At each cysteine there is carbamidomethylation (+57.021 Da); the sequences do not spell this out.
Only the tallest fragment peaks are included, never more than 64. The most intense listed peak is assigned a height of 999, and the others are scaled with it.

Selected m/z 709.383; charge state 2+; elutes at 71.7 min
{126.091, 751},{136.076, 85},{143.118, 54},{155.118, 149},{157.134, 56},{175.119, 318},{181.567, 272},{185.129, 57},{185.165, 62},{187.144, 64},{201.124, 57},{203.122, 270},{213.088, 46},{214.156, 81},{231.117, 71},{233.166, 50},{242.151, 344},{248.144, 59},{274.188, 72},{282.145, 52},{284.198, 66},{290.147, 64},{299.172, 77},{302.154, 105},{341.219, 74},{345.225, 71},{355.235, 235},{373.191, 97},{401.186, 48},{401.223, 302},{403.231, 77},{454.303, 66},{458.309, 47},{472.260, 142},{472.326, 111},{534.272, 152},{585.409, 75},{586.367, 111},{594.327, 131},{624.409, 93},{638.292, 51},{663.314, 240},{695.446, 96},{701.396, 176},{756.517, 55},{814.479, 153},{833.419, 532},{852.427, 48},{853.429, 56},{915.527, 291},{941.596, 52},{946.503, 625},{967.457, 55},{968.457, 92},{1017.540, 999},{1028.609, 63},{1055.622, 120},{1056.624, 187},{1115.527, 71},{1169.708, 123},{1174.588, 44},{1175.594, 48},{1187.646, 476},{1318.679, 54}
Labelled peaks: 126.091: K(ac)-NH3 immonium | 143.118: K(ac) immonium | 157.134: internal AI-CO | 175.119: y1 | 185.129: internal AI | 203.122: a2 | 214.156: internal K[Acetyl]A-CO | 231.117: b2 | 242.151: internal K[Acetyl]A | 284.198: internal IK[Acetyl] | 290.147: y2 | 302.154: internal MK[Acetyl] | 355.235: internal K[Acetyl]AI | 373.191: internal MK[Acetyl]A | 401.223: b3 | 403.231: y3 | 472.260: b4 | 534.272: y4 | 594.327: y9++ | 663.314: y5 | 833.419: y6 | 946.503: y7 | 1017.540: y8 | 1187.646: y9 | 1318.679: y10
Proposed sequence: VMK[Acetyl]AIK[Acetyl]EMLDR (confidence 0.90)
Calculated mass: 1416.7469 Da
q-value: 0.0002
Protein: Lon protease homolog, mitochondrial (PIM1, P36775)
Position in protein: 207-217
Species: Saccharomyces cerevisiae
Measured neutral mass: 1416.751 Da
Stretches of unproven order: none

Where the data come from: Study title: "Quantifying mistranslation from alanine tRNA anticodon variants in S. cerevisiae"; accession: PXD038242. Taxonomy: Saccharomyces cerevisiae. Bead-beating lysis, reduction/alkylation, LysC digestion (or Sulfo-NHS acetylation plus trypsin for Lys variants), C18 stage-tip desalting; C18 nanoLC 95-min gradient, Orbitrap Eclipse data-dependent HCD MS/MS. The sample: material: cells; medium: medium lacking leucine and uracil. The proteins were cleaved with trypsin. Spectra from Orbitrap Eclipse, fragmentation method HCD.